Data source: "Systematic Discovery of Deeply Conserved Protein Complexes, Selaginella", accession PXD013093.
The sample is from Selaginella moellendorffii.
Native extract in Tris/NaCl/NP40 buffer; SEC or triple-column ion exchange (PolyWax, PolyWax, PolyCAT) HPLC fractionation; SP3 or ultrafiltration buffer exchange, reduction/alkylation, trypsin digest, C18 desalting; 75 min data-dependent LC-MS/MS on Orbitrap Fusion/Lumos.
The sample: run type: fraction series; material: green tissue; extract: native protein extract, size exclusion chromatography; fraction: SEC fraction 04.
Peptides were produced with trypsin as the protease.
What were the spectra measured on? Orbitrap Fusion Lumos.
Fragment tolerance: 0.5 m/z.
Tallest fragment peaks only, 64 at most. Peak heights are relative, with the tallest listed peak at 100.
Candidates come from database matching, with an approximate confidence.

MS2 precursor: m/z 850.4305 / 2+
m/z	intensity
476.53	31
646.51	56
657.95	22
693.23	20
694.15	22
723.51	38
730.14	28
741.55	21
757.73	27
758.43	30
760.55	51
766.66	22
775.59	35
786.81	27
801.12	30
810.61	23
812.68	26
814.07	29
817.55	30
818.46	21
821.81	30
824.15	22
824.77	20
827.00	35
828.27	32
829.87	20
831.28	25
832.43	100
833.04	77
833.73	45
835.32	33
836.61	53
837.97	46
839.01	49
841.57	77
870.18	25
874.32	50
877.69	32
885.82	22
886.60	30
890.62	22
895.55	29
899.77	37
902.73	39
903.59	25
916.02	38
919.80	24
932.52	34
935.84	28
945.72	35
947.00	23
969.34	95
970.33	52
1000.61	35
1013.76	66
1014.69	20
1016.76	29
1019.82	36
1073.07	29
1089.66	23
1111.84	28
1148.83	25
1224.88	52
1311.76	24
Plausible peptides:
1. (-17.03)-QDQGLDTIAEGLSTLR, probability 90%
Chemical formula: C71H118N20O28; Monoisotopic mass: 1698.8424 Da; Share of listed intensity explained: 15%; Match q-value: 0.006; Measured neutral mass: 1698.846 Da
Fragment matches:
476.53	31	y4
646.51	56	y6
657.95	22	?
693.23	20	?
694.15	22	?
723.51	38	b7-H2O
730.14	28	?
741.55	21	b7
757.73	27	?
758.43	30	?
760.55	51	?
766.66	22	?
775.59	35	y7
786.81	27	?
801.12	30	?
810.61	23	?
812.68	26	?
814.07	29	?
817.55	30	?
818.46	21	?
821.81	30	?
824.15	22	?
824.77	20	?
827.00	35	?
828.27	32	?
829.87	20	?
831.28	25	?
832.43	100	?
833.04	77	?
833.73	45	?
835.32	33	?
836.61	53	?
837.97	46	?
839.01	49	?
841.57	77	parent-H2O++
870.18	25	?
874.32	50	?
877.69	32	?
885.82	22	?
886.60	30	?
890.62	22	?
895.55	29	?
899.77	37	?
902.73	39	?
903.59	25	?
916.02	38	?
919.80	24	?
932.52	34	?
935.84	28	?
945.72	35	?
947.00	23	?
969.34	95	?
970.33	52	?
1000.61	35	?
1013.76	66	?
1014.69	20	?
1016.76	29	?
1019.82	36	?
1073.07	29	?
1089.66	23	?
1111.84	28	?
1148.83	25	?
1224.88	52	b12
1311.76	24	b13